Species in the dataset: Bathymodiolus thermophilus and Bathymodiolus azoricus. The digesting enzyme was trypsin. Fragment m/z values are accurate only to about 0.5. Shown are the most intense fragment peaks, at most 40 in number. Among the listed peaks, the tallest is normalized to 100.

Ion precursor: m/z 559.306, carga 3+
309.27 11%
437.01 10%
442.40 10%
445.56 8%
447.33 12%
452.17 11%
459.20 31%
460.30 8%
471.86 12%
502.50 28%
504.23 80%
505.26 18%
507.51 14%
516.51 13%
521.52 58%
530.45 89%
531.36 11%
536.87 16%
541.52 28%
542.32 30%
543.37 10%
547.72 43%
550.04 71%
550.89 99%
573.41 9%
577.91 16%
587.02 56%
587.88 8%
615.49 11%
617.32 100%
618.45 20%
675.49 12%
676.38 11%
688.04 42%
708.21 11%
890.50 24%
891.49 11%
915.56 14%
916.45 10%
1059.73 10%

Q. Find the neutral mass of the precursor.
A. Multiplying (m/z − 1.00728) by 3 gives a neutral mass of 1674.896 Da.

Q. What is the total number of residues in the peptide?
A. A total of 17 residues.

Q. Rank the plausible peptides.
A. KPIIYSGGGSVIGNADK - 99%

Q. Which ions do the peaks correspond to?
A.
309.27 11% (y(6)^2)
437.01 10% (unknown)
442.40 10% (unknown)
445.56 8% (unknown)
447.33 12% (y(4))
452.17 11% (b(4))
459.20 31% (y(10)^2)
460.30 8% (unknown)
471.86 12% (b(10)-H2O^2)
502.50 28% (unknown)
504.23 80% (y(5))
505.26 18% (y(5) M+1)
507.51 14% (unknown)
516.51 13% (unknown)
521.52 58% (b(11)-H2O^2)
530.45 89% (b(11)^2)
531.36 11% (unknown)
536.87 16% (unknown)
541.52 28% (unknown)
542.32 30% (unknown)
543.37 10% (unknown)
547.72 43% (unknown)
550.04 71% (unknown)
550.89 99% (unknown)
573.41 9% (unknown)
577.91 16% (b(12)-H2O^2)
587.02 56% (b(12)^2)
587.88 8% (unknown)
615.49 11% (b(13)^2 or b(5))
617.32 100% (y(6))
618.45 20% (y(6) M+1)
675.49 12% (unknown)
676.38 11% (unknown)
688.04 42% (unknown)
708.21 11% (b(15)^2)
890.50 24% (unknown)
891.49 11% (unknown)
915.56 14% (unknown)
916.45 10% (unknown)
1059.73 10% (b(11))

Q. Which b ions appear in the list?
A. b4, b11, b12 and b15.